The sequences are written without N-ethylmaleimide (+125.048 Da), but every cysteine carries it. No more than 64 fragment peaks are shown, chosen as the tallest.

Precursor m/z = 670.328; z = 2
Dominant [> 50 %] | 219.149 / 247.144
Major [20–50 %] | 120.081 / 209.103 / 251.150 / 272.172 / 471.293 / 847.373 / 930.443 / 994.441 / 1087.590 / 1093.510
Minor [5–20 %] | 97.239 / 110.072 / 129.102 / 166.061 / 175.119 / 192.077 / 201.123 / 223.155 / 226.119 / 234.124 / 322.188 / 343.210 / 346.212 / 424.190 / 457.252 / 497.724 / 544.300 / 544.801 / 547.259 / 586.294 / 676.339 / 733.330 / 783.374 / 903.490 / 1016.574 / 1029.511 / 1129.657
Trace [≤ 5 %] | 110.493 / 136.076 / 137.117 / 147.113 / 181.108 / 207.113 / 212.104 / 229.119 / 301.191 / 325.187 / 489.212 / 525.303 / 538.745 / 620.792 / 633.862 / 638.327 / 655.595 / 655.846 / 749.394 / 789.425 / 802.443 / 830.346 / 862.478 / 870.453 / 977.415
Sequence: VFVFNM[+15.9949]ENAPR, very high, 99%
Intensity explained: 62%; Bonds covered: 10 of 10; Neutral mass: 1338.641 Da
Annotation: imm F = 120.08, y1 = 175.12, a2 = 219.15, b2 = 247.14, y2 = 272.17, y3 = 343.21, b3 = 346.21, y7++ = 424.19, y4 = 457.25, y8-NH3++ = 489.21, y8++ = 497.72, y9-NH3++ = 538.75, y9++ = 547.26, y5 = 586.29, y10++ = 620.79, precursor-CH4SO++ = 638.33, y6 = 733.33, y7-CH4SO = 783.37, y7-NH3 = 830.35, y7 = 847.37, y8-CH4SO = 930.44, y8-NH3 = 977.42, y8 = 994.44, y9-CH4SO = 1029.51, y9 = 1093.51

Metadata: Sample species: Drosophila melanogaster. Sample details: strain: S2R+; material: cells; silac mix: Hakai knockdown (heavy) vs lacZ control knockdown (light), forward. Proteins were digested with trypsin. Setup: Q Exactive Plus, HCD.